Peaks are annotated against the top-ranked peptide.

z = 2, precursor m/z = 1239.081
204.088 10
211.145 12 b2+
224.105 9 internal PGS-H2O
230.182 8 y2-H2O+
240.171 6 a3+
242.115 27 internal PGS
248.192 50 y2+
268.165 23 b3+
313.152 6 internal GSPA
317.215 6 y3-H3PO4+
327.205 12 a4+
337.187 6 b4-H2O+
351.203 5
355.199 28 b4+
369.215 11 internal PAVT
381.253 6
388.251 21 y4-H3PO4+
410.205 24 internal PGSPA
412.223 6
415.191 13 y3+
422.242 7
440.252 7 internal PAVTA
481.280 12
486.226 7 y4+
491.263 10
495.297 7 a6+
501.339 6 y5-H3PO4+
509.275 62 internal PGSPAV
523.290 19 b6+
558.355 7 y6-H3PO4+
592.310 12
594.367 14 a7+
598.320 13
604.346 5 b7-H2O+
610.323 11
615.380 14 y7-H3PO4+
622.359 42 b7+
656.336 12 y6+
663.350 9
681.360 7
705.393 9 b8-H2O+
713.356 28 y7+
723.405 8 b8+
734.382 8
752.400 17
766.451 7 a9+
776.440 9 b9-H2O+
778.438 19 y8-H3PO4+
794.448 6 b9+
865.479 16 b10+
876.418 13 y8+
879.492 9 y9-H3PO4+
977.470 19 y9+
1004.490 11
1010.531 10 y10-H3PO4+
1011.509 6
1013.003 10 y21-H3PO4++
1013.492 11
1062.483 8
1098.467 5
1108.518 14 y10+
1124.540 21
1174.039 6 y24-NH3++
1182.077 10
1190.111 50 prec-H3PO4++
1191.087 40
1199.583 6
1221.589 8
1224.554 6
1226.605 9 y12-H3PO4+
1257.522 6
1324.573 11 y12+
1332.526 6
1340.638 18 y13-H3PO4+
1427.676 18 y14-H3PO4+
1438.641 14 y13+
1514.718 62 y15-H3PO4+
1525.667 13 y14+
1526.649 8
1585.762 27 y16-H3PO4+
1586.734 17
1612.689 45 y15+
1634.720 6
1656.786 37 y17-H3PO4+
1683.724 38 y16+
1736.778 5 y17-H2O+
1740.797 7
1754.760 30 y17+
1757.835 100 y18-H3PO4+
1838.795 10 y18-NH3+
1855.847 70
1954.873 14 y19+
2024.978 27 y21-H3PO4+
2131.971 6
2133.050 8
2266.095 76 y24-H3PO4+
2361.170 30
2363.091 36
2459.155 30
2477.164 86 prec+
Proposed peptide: IPGSPAVTAASSNTDMTYGGLAS[+79.9663]PK[+4.0251] (0.99)
PTMs: phosphorylation on S23 and a SILAC label on K25 | Share of listed intensity explained: 73% | Bonds covered: 19 of 24 | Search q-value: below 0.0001 | Residues whose order the peaks leave open: I1-P2, P5-A6, T14-D15, G20-L21, P24-K25

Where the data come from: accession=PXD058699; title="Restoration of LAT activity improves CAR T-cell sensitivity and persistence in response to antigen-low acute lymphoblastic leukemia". The sample under study is from Homo sapiens. Cleaved with trypsin. The instrument in this experiment was Q Exactive HF-X. These are deconvoluted peaks, so an ion of higher charge, the precursor included, can appear at its 1+ m/z.